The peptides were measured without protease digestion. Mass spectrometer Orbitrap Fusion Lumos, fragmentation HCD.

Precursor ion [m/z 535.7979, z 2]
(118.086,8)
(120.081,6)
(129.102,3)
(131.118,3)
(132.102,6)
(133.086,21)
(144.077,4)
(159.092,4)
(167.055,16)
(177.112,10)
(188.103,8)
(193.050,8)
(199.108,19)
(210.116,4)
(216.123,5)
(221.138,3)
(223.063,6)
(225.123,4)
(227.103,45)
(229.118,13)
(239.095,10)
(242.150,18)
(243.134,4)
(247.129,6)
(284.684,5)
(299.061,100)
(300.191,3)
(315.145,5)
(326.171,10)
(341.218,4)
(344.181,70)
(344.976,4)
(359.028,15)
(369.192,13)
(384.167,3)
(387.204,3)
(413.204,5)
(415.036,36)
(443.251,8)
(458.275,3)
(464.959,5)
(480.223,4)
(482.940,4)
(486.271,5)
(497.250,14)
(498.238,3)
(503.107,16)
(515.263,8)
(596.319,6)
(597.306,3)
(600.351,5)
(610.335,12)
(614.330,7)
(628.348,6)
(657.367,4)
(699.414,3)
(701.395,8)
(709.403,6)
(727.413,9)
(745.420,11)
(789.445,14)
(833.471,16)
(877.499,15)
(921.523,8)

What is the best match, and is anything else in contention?
IQWSIVPEV, very high

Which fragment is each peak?
118.086 = y1 | 247.129 = y2 | 344.181 = y3 | 443.251 = y4 | 242.150 = b2 | 515.263 = b4 | 628.348 = b5 | 727.413 = b6 | 229.118 = y2-H2O | 326.171 = y3-H2O | 225.123 = b2-NH3 | 497.250 = b4-H2O | 498.238 = b4-NH3 | 610.335 = b5-H2O | 709.403 = b6-H2O | 600.351 = a5 | 300.191 = internal SIV | 369.192 = internal WSI-H2O | 387.204 = internal WSI | 486.271 = internal WSIV | 159.092 = imm. W